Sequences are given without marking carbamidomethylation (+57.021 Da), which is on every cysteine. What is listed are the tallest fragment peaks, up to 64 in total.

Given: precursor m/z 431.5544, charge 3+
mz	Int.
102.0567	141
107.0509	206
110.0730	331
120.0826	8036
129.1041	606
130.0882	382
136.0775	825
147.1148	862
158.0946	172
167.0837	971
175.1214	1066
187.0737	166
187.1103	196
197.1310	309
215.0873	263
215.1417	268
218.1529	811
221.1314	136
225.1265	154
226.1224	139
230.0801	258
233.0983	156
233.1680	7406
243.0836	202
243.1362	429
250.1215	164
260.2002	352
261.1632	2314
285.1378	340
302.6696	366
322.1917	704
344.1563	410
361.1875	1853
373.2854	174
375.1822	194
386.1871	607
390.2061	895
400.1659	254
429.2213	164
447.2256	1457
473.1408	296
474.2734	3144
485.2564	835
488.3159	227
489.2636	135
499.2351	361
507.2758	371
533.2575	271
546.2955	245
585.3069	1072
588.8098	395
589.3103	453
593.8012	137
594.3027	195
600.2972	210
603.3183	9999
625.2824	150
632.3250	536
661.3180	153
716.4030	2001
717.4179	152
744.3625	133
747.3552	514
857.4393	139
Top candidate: TFHFVDVGGDAK (prob. 99%)
Modifications: none
Formula: C59H85N15O18
Theoretical neutral mass: 1291.6197 Da
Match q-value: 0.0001
Protein match: Pitrilysin family protein (RAK27_06500, A0AAW9K7N5)
Location: 319-330
Neutral mass: 1291.641 Da
Annotated peaks: 110.0730 = H immonium, 120.0826 = F immonium, 129.1041 = y1-H2O, 130.0882 = y1-NH3, 147.1148 = y1, 218.1529 = y2, 221.1314 = a2, 230.0801 = internal GGD, 386.1871 = b3, 390.2061 = y4, 447.2256 = y5, 499.2351 = internal HFVD, 533.2575 = b4, 546.2955 = y6, 632.3250 = b5, 661.3180 = y7, 747.3552 = b6

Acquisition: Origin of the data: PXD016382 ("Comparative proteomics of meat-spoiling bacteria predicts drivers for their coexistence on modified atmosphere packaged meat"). Experimental condition: material: bacterial cells; medium: meat simulation medium; time: exponential growth phase. The protease here was trypsin. The peptide ions were fragmented by HCD; the mass spectrometer was Q Exactive HF-X.